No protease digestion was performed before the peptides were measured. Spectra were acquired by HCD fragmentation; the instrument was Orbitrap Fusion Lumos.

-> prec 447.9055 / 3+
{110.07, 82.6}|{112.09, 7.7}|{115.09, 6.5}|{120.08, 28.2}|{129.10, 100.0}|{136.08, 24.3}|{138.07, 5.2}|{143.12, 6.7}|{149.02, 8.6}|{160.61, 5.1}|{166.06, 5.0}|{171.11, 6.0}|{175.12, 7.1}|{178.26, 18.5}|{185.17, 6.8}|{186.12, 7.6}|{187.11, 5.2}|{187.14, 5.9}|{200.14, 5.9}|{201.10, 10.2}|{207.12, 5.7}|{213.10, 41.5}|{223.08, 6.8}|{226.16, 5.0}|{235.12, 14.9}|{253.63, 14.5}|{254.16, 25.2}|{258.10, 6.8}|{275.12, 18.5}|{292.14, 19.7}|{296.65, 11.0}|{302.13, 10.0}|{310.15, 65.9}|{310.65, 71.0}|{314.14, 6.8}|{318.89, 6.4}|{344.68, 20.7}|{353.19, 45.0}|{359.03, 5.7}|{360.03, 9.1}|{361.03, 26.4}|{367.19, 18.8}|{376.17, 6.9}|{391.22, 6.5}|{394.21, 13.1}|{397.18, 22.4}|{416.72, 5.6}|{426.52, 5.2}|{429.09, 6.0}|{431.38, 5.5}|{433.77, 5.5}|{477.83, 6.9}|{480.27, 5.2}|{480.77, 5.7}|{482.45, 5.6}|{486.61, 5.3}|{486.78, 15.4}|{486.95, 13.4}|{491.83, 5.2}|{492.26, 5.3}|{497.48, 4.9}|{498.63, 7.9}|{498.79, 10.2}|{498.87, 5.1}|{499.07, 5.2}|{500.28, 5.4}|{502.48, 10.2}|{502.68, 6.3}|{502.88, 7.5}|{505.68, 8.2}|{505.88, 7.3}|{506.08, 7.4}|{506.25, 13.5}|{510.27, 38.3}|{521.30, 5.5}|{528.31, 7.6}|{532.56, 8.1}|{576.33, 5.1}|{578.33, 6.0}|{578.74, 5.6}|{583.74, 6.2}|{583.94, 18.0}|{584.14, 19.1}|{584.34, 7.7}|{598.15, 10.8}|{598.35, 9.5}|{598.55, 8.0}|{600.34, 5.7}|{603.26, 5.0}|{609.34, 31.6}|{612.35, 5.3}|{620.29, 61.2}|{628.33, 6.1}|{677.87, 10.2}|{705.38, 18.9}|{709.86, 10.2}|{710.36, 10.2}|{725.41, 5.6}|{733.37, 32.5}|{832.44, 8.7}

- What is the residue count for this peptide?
  Length: 12 residues.

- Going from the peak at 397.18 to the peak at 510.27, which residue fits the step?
  The separation is 113.09, consistent with leucine or isoleucine (L/I) at residue mass 113.08.

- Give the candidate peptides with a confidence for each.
  RPHDNIVISPHG
Probability correct: 0.99

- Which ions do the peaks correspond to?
  * 110.07 = imm H
* 310.65 = b5^2
* 310.15 = y3
* 620.29 = b5
* 213.10 = y2
* 510.27 = y5
* 733.37 = b6
* 609.34 = y6
* 254.16 = b2
* 397.18 = y4
* 292.14 = y3-H2O
* 705.38 = a6
* 367.19 = b6^2
* 253.63 = b4^2
* 506.25 = b4
* 302.13 = b5-NH3^2
* 832.44 = b7
* 112.09 = imm R-NH3
* 391.22 = b3
* 416.72 = b7^2
* 492.26 = y5-H2O
* 187.11 = b3-H2O^2
* 603.26 = b5-NH3

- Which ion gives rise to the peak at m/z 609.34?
  You are looking at y6 at m/z 609.34, which corresponds to the last 6 residues (VISPHG), charge 1+.

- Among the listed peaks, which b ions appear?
  b2, b3, b4, b5, b6 and b7.

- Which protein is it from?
  Glia-derived nexin (SERPINE2, P07093), residues 46 to 57.